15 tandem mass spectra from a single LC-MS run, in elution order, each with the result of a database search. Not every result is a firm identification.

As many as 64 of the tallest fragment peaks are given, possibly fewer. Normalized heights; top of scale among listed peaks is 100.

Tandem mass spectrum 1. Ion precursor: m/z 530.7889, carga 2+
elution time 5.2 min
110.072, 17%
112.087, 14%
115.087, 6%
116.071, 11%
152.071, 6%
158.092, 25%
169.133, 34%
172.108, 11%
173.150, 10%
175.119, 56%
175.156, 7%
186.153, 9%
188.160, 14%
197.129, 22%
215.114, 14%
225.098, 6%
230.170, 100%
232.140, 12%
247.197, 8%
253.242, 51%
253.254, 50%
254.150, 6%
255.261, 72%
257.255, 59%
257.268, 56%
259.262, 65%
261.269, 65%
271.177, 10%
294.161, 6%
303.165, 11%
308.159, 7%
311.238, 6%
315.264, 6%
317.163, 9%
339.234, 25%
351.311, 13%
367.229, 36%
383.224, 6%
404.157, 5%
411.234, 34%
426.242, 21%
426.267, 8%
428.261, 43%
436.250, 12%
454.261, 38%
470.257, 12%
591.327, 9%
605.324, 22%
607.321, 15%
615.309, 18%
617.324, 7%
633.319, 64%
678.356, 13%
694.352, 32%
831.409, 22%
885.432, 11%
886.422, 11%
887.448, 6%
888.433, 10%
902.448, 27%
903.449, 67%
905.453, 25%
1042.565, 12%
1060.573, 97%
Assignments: {"175.119": "y1 +R", "232.140": "y2 +G", "428.261": "y4 +PV", "591.327": "y5 +Y", "678.356": "y6 +S", "383.224": "b1 +(tmt)-H(ox)", "470.257": "b2 +S", "633.319": "b3 +Y", "158.092": "y1-17", "215.114": "y2-17", "411.234": "y4-17", "615.309": "b3-18", "605.324": "a3", "1060.573": "parent", "254.150": "int PVG", "110.072": "Imm-H", "112.087": "Imm-R-17", "230.170": "tag ion"}
Hits:
* (tmt)-H(ox)SYPVGR 0.50
* anything else 0.50

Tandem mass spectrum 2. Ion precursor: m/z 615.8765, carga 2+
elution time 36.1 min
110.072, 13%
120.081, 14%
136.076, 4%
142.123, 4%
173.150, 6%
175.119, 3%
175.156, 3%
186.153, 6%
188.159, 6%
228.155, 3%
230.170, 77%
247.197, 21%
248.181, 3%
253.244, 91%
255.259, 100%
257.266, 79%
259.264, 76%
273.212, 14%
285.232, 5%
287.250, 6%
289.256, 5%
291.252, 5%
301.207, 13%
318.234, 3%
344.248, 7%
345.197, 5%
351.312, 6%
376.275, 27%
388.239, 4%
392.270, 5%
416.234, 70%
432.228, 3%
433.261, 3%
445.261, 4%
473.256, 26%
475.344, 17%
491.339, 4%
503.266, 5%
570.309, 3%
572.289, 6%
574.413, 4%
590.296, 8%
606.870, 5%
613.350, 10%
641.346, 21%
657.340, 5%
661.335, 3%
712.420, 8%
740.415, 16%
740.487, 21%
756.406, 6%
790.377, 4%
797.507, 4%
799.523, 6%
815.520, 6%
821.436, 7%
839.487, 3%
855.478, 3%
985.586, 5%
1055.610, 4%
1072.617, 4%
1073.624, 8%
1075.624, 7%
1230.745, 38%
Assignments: {"376.275": "y1 +K(tmt)", "475.344": "y2 +V", "574.413": "y3 +V", "815.520": "y6 +GP(ox)A", "301.207": "b1 +(tmt)-A", "416.234": "b2 +D", "473.256": "b3 +G", "657.340": "b5 +P(ox)A", "756.406": "b6 +V", "855.478": "b7 +V", "273.212": "a1", "388.239": "a2", "445.261": "a3", "606.870": "parent-18^2", "1230.745": "parent", "230.170": "tag ion"}
Hits:
* (tmt)-ADGP(ox)AVVK(tmt) 0.65
* anything else 0.35

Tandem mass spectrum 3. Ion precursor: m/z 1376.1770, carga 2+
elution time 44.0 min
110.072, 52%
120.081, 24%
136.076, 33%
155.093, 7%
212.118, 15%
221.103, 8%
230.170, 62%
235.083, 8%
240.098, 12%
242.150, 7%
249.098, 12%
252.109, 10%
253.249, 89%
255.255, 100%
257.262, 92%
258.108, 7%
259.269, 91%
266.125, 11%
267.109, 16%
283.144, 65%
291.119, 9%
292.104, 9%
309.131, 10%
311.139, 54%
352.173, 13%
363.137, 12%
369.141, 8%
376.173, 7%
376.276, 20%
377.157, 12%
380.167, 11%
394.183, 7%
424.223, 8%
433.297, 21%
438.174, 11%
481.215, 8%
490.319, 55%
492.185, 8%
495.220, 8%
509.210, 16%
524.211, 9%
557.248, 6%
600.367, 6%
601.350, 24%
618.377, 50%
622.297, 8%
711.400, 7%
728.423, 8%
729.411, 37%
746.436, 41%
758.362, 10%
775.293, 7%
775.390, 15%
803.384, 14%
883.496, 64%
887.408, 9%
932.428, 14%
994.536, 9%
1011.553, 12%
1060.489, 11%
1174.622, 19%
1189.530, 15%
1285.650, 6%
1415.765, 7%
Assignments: {"376.276": "y1 +K(tmt)", "433.297": "y2 +G", "490.319": "y3 +G", "618.377": "y4 +Q", "746.436": "y5 +Q", "883.496": "y6 +H", "1011.553": "y7 +Q", "1174.622": "y8 +Y", "1415.765": "y10 +LQ", "311.139": "b2 +FY", "424.223": "b3 +L", "803.384": "b7", "932.428": "b8 +E", "1060.489": "b9 +Q", "1189.530": "b10 +E", "600.367": "y4-18", "601.350": "y4-17", "729.411": "y5-17", "994.536": "y7-17", "1285.650": "y9-17", "283.144": "a2", "775.390": "a7", "240.098": "int EQ-18", "242.150": "int LQ", "249.098": "int HE-18", "252.109": "int NH", "258.108": "int EQ", "266.125": "int QH", "267.109": "int HE", "309.131": "int GNH", "380.167": "int AGNH", "394.183": "int QHQ", "438.174": "int GNHE", "509.210": "int NHEQ", "524.211": "int HEQE", "557.248": "int QYQH", "110.072": "Imm-H", "120.081": "Imm-F", "136.076": "Imm-Y", "230.170": "tag ion"}
Hits:
* FYLAGNHEQEFLQYQHQQGGK(tmt) 0.99
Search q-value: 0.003

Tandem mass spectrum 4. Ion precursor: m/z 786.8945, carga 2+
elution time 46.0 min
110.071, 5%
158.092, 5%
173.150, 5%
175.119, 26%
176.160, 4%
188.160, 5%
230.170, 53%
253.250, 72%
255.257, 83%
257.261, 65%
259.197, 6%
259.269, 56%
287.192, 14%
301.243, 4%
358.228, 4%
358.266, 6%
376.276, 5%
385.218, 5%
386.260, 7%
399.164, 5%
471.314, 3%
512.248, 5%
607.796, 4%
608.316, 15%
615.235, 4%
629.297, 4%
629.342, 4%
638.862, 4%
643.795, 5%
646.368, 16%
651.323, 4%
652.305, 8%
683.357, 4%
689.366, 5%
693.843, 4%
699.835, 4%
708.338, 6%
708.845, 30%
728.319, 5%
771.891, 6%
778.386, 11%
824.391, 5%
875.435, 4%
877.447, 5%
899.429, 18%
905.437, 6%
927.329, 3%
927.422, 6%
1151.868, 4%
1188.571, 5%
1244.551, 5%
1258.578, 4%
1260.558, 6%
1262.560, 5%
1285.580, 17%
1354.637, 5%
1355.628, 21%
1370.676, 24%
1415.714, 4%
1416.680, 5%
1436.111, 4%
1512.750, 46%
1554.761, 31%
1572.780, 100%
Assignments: {"175.119": "y1 +R", "646.368": "y5", "287.192": "b1 +(tmt)-G", "386.260": "b2 +V", "689.366": "b5 +SSE", "927.422": "b7 +SE(na)", "1285.580": "b10 +PFN", "158.092": "y1-17", "385.218": "y3-17", "629.342": "y5-17", "259.197": "a1", "358.266": "a2", "899.429": "a7", "778.386": "parent-17^2", "1572.780": "parent", "230.170": "tag ion"}
Hits:
* (tmt)-GVSSESEPFNLR + a sodium ion in place of a proton (+21.982 Da) (site open) 0.40
* anything else 0.60

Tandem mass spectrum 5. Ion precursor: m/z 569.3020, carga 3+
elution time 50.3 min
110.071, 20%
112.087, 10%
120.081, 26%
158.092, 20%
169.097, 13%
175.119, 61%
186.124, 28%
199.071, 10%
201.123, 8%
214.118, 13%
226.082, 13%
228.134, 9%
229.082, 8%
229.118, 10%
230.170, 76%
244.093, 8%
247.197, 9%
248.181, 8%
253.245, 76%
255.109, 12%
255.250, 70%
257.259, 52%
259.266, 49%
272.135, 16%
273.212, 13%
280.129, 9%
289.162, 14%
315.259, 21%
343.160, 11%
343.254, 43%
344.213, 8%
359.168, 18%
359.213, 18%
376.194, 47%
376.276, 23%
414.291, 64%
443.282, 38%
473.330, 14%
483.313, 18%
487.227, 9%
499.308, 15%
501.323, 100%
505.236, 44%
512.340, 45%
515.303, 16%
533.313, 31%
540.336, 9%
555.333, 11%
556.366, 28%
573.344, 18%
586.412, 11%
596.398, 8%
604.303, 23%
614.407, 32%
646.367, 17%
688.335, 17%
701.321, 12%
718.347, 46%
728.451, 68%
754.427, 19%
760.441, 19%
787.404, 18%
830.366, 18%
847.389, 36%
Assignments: {"175.119": "y1 +R", "289.162": "y2 +N", "376.194": "y3 +S", "343.254": "b1 +(tmt)-L", "414.291": "b2 +A", "158.092": "y1-17", "272.135": "y2-17", "359.168": "y3-17", "830.366": "y7-17", "315.259": "a1", "112.087": "Imm-R-17", "230.170": "tag ion"}
Hits:
* (tmt)-LAIAMEEADRSNR with an M+1 precursor 0.99
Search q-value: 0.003
Protein match: Interactor of constitutive active ROPs 3 (KIW84_076074, A0A9D4VY64)

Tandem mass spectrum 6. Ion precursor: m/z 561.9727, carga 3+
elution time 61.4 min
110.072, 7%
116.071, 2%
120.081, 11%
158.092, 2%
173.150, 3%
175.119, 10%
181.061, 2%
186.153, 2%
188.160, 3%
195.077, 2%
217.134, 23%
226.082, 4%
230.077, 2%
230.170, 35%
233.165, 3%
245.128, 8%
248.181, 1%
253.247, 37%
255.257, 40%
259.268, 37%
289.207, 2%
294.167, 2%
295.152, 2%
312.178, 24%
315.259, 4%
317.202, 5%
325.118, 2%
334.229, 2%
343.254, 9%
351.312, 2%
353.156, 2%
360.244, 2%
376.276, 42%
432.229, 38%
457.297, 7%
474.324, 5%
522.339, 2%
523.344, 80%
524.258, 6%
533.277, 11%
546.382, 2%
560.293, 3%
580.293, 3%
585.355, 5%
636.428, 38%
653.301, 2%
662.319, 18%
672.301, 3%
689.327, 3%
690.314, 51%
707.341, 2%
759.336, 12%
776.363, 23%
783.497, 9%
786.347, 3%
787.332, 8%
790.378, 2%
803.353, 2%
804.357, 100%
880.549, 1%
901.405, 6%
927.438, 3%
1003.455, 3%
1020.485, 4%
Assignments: {"376.276": "y1 +K(tmt)", "523.344": "y2 +F", "636.428": "y3 +I", "783.497": "y4 +F", "880.549": "y5 +P", "317.202": "b1 +(tmt)-S", "432.229": "b2 +D", "560.293": "b3 +Q", "689.327": "b4 +E", "804.357": "b5 +N(deam)", "901.405": "b6 +P", "672.301": "b4-17", "786.347": "b5-18", "787.332": "b5-17", "289.207": "a1", "776.363": "a5", "217.134": "int PF-28", "245.128": "int PF", "120.081": "Imm-F", "230.170": "tag ion"}
Hits:
* (tmt)-SDQEN(deam)PFIFK(tmt) 0.40
* (tmt)-SDQ(deam)ENPFIFK(tmt) 0.40
* anything else 0.20

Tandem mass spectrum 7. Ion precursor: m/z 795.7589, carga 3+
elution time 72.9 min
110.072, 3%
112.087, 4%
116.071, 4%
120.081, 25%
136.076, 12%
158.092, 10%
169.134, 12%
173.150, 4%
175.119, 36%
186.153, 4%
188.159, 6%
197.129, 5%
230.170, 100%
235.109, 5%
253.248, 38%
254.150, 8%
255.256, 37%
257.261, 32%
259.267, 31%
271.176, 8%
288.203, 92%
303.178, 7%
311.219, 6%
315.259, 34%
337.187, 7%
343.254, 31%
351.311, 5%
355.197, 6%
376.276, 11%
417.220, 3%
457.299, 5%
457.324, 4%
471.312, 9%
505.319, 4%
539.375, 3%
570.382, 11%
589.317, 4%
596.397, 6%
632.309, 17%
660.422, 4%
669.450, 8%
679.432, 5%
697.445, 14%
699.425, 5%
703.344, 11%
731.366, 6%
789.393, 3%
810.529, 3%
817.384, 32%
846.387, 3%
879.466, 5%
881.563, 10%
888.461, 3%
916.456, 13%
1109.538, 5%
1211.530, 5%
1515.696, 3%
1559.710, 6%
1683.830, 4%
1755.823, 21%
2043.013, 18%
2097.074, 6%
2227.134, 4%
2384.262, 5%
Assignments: {"175.119": "y1 +R", "288.203": "y2 +L", "2043.013": "y18", "343.254": "b1 +(tmt)-L", "539.375": "b3 +PV", "596.397": "b4 +G", "697.445": "b5 +T", "810.529": "b6 +I", "881.563": "b7 +A", "158.092": "y1-17", "271.176": "y2-17", "1211.530": "y10-17", "679.432": "b5-18", "315.259": "a1", "669.450": "a5", "254.150": "int PVG", "355.197": "int PVGT", "112.087": "Imm-R-17", "136.076": "Imm-Y", "230.170": "tag ion"}
Hits:
* (tmt)-LPVGTIAYLVNRDDD(-h2o)EDLR 0.10
* (tmt)-LPVGTIAYLVNRD(-h2o)DDEDLR 0.10
* (tmt)-LPVGTIAYLVNRDD(-h2o)DEDLR 0.10
* (tmt)-LPVGTIAYLVNRDDDED(-h2o)LR 0.10
* anything else 0.60

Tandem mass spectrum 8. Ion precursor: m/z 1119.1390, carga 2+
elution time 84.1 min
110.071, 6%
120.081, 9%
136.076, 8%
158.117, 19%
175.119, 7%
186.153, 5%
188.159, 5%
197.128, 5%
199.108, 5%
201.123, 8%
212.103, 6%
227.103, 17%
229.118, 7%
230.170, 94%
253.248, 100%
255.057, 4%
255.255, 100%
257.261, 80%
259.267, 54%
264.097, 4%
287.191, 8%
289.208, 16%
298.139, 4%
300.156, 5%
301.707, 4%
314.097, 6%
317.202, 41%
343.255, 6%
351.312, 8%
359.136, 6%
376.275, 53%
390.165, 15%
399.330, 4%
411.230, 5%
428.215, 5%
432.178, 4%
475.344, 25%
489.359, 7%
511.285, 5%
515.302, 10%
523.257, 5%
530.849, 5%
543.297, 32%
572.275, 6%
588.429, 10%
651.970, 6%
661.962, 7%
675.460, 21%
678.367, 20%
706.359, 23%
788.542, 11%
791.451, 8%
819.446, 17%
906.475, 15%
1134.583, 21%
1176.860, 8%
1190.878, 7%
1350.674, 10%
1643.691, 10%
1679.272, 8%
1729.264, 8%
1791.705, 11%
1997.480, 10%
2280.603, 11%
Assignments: {"376.275": "y1 +K(tmt)", "475.344": "y2 +V", "588.429": "y3 +L", "675.460": "y4 +S", "788.542": "y5 +I", "317.202": "b1 +(tmt)-S", "543.297": "b3 +PE", "706.359": "b4 +Y", "819.446": "b5 +L", "906.475": "b6 +S", "1134.583": "b8 +LN(deam)", "289.208": "a1", "515.302": "a3", "678.367": "a4", "791.451": "a5", "390.165": "int PEY", "136.076": "Imm-Y", "230.170": "tag ion"}
Hits:
* (tmt)-SPEYLSLN(deam)ESVISLVK(tmt) 0.90
Protein match: Protein DJ-1 D (KIW84_054138, A0A9D4WV12)

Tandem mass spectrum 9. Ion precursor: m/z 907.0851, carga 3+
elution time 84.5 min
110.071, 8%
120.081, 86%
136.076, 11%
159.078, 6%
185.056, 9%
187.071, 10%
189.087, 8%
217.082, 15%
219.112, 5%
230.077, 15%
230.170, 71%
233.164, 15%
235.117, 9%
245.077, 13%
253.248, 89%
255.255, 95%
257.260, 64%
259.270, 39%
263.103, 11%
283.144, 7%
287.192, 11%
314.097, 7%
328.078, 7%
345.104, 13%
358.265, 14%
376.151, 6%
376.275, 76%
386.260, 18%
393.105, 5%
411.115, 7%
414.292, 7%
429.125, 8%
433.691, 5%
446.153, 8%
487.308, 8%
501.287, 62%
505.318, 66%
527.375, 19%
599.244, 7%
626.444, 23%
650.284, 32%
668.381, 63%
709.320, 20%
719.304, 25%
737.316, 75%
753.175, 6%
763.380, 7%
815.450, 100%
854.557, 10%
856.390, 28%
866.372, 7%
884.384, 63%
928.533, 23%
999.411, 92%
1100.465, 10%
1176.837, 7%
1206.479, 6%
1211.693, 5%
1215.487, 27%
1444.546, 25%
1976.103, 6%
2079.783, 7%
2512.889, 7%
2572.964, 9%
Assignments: {"376.275": "y1 +K[+229.1629]", "505.318": "y2 +E", "668.381": "y3 +Y", "815.450": "y4 +F", "928.533": "y5 +I", "287.192": "b1 +[+229.1629]-G", "386.260": "b2 +V", "501.287": "b3 +D", "650.284": "b4 +C[+45.9877]", "737.316": "b5 +S", "884.384": "b6 +F", "999.411": "b7 +D", "1100.465": "b8 +T", "1215.487": "b9 +D", "1444.546": "b11 +ND", "487.308": "y2-18", "719.304": "b5-18", "866.372": "b6-18", "358.265": "a2", "709.320": "a5", "856.390": "a6", "189.087": "int DT-28", "217.082": "int DT", "219.112": "int AF", "230.077": "int DN", "245.077": "int DE", "263.103": "int FD", "345.104": "int DND", "446.153": "int DTDN", "120.081": "Imm-F", "136.076": "Imm-Y", "230.170": "tag ion"}
Hits:
* [+229.1629]-GVDC[+45.9877]SFDTDNDEAFIFYEK[+229.1629] 0.90
Protein match: Albumin-2 (P08688)

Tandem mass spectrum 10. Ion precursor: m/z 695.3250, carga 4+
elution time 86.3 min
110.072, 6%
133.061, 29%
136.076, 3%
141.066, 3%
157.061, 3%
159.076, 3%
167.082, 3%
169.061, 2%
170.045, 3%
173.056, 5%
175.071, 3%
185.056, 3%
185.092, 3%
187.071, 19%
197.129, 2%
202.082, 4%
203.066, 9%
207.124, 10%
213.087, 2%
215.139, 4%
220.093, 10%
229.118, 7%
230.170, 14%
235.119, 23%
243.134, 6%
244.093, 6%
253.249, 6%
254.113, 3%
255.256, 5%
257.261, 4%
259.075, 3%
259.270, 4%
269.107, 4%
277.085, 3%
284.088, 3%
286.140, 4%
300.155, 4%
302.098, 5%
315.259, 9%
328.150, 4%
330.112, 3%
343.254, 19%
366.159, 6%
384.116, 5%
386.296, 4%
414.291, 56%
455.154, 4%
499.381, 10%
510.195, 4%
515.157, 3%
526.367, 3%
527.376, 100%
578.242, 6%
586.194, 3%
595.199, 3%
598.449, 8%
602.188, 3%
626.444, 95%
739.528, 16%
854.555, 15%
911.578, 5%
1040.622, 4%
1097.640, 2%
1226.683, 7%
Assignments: {"133.061": "y1 +N", "220.093": "y2 +S", "578.242": "y6", "343.254": "b1 +[+229.1629]-I", "414.291": "b2 +A", "527.376": "b3 +L", "626.444": "b4 +V", "739.528": "b5 +I", "854.555": "b6 +D", "911.578": "b7 +G", "1040.622": "b8 +E", "1097.640": "b9 +G", "1226.683": "b10 +E", "202.082": "y2-18", "203.066": "y2-17", "315.259": "a1", "386.296": "a2", "499.381": "a3", "598.449": "a4", "157.061": "int SS-18", "159.076": "int GE-28", "167.082": "int PS-18", "169.061": "int GE-18", "173.056": "int DG", "175.071": "int SS", "185.092": "int PS", "187.071": "int GE", "207.124": "int PH-28", "215.139": "int EL-28", "229.118": "int ID", "235.119": "int PH", "243.134": "int EL", "244.093": "int GEG", "259.075": "int EM[+15.9949]-18", "269.107": "int HM", "277.085": "int EM[+15.9949]", "284.088": "int DGE-18", "286.140": "int IDG", "300.155": "int GEL", "302.098": "int DGE", "366.159": "int PHM", "384.116": "int C[+45.9877]PH", "455.154": "int AC[+45.9877]PH", "515.157": "int C[+45.9877]PHM", "110.072": "Imm-H", "230.170": "tag ion"}
Hits:
* [+229.1629]-IALVIDGEGELEM[+15.9949]AC[+45.9877]PHMPSSSSN 0.40
* [+229.1629]-IALVIDGEGELEMAC[+45.9877]PHM[+15.9949]PSSSSN 0.35
* [+229.1629]-IALVIDGEGELEMAC[+45.9877]PH[+15.9949]MPSSSSN 0.05
* [+229.1629]-IALVIDGEGELEMAC[+45.9877]P[+15.9949]HMPSSSSN 0.05
Protein match: p54 protein (p54, O49927)

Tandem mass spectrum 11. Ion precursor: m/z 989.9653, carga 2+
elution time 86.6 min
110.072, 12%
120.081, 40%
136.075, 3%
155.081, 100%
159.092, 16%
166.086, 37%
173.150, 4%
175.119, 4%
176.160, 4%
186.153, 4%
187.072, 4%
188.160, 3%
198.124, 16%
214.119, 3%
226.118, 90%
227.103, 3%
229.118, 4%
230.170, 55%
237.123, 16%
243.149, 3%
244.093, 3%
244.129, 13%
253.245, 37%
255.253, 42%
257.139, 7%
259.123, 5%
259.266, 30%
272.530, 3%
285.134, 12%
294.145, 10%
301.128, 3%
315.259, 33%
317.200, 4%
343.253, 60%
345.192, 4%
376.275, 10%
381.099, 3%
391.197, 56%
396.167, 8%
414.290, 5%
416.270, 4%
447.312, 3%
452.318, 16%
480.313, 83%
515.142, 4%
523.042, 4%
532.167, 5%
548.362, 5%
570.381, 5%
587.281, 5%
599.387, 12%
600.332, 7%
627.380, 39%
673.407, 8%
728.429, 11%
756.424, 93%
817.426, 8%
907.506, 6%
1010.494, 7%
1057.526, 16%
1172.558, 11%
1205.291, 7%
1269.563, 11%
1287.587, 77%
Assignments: {"166.086": "y1 +F", "237.123": "y2 +A", "294.145": "y3 +G", "391.197": "y4 +P", "343.253": "b1 +(tmt)-I", "480.313": "b2 +H", "627.380": "b3 +F", "756.424": "b4 +E", "1057.526": "b6 +WD", "1172.558": "b7 +D", "1287.587": "b8 +D", "1269.563": "b8-18", "315.259": "a1", "452.318": "a2", "599.387": "a3", "728.429": "a4", "155.081": "int PG", "226.118": "int PGA", "257.139": "int HF-28", "285.134": "int HF", "532.167": "int WDDD", "110.072": "Imm-H", "120.081": "Imm-F", "159.092": "Imm-W", "230.170": "tag ion"}
Hits:
* (tmt)-IHFEWDDDMGIPGAF 0.99
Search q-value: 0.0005
Peptide ends: one end was not made by the enzyme

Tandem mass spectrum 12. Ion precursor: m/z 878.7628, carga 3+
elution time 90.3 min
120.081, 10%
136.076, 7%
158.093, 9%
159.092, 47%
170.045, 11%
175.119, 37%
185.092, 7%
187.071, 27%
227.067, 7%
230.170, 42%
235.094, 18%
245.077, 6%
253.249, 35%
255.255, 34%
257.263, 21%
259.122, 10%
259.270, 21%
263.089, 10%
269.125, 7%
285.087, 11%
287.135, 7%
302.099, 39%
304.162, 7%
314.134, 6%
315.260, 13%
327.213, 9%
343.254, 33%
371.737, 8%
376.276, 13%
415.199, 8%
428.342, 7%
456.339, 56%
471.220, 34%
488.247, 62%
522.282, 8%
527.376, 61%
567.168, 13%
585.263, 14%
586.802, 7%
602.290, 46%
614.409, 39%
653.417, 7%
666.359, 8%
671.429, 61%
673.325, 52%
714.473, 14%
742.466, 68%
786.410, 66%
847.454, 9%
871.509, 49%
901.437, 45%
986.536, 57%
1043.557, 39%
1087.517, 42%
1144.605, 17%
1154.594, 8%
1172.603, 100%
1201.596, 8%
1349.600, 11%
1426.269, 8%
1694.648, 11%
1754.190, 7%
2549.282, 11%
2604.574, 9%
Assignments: {"175.119": "y1 +R", "304.162": "y2 +E", "488.247": "y4 +PS", "602.290": "y5 +N", "673.325": "y6 +A", "786.410": "y7 +L", "901.437": "y8 +D", "1087.517": "y9 +W", "1349.600": "y11 +C[+45.9877]I", "343.254": "b1 +[+229.1629]-L", "456.339": "b2 +L", "527.376": "b3 +A", "614.409": "b4 +S", "671.429": "b5 +G", "742.466": "b6 +A", "871.509": "b7 +E", "986.536": "b8 +D", "1043.557": "b9 +G", "1172.603": "b10 +E", "158.093": "y1-17", "287.135": "y2-17", "471.220": "y4-17", "585.263": "y5-17", "653.417": "b5-18", "1154.594": "b10-18", "315.260": "a1", "428.342": "a2", "714.473": "a6", "1144.605": "a10", "185.092": "int PS", "187.071": "int GE", "227.067": "int ED-18", "235.094": "int IC[+45.9877]-28", "245.077": "int ED", "263.089": "int IC[+45.9877]", "302.099": "int EDG", "314.134": "int PSE", "415.199": "int IWD", "159.092": "Imm-W", "230.170": "tag ion"}
Hits:
* [+229.1629]-LLASGAEDGEIC[+45.9877]IWDLANPSER 0.90
Protein match: Protein transport protein Sec31B (KIW84_075147, A0A9D4ZXQ5)

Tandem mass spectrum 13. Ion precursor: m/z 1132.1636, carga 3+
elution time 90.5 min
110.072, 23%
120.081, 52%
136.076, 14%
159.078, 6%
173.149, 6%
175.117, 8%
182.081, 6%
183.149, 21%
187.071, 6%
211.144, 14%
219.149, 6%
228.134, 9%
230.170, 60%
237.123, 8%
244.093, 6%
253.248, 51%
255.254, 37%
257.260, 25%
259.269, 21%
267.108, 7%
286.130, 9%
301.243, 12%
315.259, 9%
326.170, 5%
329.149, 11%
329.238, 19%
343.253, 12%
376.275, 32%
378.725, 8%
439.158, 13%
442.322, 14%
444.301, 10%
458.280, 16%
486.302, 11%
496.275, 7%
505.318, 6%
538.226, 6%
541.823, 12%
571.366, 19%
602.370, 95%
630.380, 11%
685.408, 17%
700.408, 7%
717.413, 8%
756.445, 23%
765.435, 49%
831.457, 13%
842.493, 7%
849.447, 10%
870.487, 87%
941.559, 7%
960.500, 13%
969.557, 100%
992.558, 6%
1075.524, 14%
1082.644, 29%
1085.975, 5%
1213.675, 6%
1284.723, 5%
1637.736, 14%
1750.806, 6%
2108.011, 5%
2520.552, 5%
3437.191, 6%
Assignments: {"182.081": "y1 +Y", "329.149": "y2 +F", "343.253": "b1 +[+229.1629]-L", "444.301": "b2 +T", "630.380": "b3 +W", "717.413": "b4 +S", "831.457": "b5 +N", "960.500": "b6 +E", "1075.524": "b7 +D", "1637.736": "b13", "1750.806": "b14 +I", "1085.975": "b18-18^2", "315.259": "a1", "110.072": "Imm-H", "120.081": "Imm-F", "136.076": "Imm-Y", "230.170": "tag ion"}
Hits:
* [+229.1629]-LTWSNEDGTGTMDIHEGDVC[+45.9877]SLGEGSVFY 0.90
Protein match: Cupin type-1 domain-containing protein (KIW84_024656, A0A9D5BCZ9)

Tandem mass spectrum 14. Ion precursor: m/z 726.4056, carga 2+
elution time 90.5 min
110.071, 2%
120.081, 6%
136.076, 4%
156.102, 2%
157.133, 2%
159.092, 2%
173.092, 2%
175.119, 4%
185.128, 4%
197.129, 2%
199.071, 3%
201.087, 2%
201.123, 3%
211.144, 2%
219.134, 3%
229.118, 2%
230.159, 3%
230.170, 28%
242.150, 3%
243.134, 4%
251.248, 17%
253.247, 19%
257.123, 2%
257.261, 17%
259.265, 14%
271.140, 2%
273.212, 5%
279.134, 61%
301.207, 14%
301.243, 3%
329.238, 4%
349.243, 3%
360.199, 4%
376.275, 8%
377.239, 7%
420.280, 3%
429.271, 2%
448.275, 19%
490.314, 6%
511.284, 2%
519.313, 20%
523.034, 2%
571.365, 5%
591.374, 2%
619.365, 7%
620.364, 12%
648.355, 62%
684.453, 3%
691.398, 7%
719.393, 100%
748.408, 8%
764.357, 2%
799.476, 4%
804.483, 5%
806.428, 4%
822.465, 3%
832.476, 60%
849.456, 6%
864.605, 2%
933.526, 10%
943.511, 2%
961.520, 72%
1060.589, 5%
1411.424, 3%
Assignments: {"279.134": "y2 +PY", "301.207": "b1 +(tmt)-A", "448.275": "b2 +F", "519.313": "b3 +A", "648.355": "b4 +E", "719.393": "b5 +A", "832.476": "b6 +L", "961.520": "b7 +E", "1060.589": "b8 +V", "943.511": "b7-18", "273.212": "a1", "420.280": "a2", "620.364": "a4", "691.398": "a5", "804.483": "a6", "933.526": "a7", "157.133": "int AL-28", "173.092": "int AE-28", "185.128": "int AL", "201.087": "int AE", "201.123": "int EV-28", "211.144": "int IP", "229.118": "int EV", "243.134": "int LE", "120.081": "Imm-F", "136.076": "Imm-Y", "230.170": "tag ion"}
Hits:
* (tmt)-AFAEALEVIPY 0.99
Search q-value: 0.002
Protein match: T-complex protein 1 subunit delta (KIW84_070236, A0A9D4VFP7)
Peptide ends: one end was not made by the enzyme

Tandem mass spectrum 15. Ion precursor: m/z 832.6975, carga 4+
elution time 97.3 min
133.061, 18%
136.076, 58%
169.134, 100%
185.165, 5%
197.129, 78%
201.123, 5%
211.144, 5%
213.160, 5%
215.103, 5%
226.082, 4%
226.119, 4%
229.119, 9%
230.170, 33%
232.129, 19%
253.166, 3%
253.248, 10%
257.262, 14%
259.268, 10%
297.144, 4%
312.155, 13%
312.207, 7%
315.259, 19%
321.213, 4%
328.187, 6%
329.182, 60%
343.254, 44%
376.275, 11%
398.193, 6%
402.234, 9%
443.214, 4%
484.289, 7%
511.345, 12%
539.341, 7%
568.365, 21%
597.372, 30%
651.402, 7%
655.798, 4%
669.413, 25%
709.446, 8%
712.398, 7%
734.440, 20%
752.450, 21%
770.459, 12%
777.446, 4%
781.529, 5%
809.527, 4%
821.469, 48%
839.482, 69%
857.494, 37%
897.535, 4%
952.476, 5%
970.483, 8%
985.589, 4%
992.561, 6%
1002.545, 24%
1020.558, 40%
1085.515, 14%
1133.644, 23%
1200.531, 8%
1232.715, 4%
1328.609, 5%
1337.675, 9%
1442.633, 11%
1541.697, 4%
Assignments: {"133.061": "y1 +N", "232.129": "y2 +V", "329.182": "y3 +P", "343.254": "b1 +(tmt)-L", "511.345": "b3 +PA", "568.365": "b4 +G", "669.413": "b5 +T", "770.459": "b6 +T", "857.494": "b7 +S", "1020.558": "b8 +Y", "1133.644": "b9 +L", "1232.715": "b10 +V", "1337.675": "b22^2", "215.103": "y2-17", "312.155": "y3-17", "651.402": "b5-18", "752.450": "b6-18", "839.482": "b7-18", "1002.545": "b8-18", "315.259": "a1", "992.561": "a8", "169.134": "int PV-28", "185.165": "int LV-28", "197.129": "int PV", "201.123": "int DL-28", "211.144": "int IP", "213.160": "int LV", "226.119": "int PAG", "229.119": "int DL", "328.187": "int LVD", "484.289": "int RLVD", "136.076": "Imm-Y", "230.170": "tag ion"}
Hits:
* (tmt)-LPAGTTSYLVNQDDEEDLRLVDLVIPVN 0.90
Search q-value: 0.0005
Peptide ends: one end was not made by the enzyme

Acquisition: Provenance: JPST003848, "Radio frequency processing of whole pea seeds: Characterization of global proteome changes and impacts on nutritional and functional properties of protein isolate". The sample was prepared from Lathyrus oleraceus subsp. oleraceus. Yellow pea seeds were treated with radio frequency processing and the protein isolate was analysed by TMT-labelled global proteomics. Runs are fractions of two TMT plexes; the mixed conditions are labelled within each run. Sample details: material: seed protein isolate. Proteolysis was carried out with trypsin. Tandem mass spectra were obtained on Q Exactive.